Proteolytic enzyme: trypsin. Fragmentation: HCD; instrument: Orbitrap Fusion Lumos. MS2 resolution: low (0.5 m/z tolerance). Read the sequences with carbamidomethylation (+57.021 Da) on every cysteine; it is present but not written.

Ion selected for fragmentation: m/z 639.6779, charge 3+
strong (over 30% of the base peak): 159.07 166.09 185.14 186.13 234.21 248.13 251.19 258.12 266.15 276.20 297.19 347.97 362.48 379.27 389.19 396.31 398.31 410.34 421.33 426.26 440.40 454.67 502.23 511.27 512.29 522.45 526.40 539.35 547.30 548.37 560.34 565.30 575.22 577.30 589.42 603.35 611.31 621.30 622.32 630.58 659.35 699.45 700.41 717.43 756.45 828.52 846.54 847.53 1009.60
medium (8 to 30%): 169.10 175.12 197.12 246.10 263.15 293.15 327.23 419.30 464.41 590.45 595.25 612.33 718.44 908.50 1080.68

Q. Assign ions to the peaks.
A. y2 +EK 276.20, y3 +L 389.19, y4 +L 502.23, y5 +S 589.42, y6 +Q 717.43, y7 +E 846.54, y8 +Y 1009.60, y9 +A 1080.68, b2 +IH 251.19, b3 +K 379.27, b7^2 419.30, b8 +A 908.50, b8^2 454.67, y5+i 590.45, y6+i 718.44, y7+i 847.53

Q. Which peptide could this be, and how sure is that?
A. IHKPVFDAYEQSLLEK (prob. 0.99)

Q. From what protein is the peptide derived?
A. Malate dehydrogenase (Tb10.70.5110, Q38BY9), residues 284 to 299.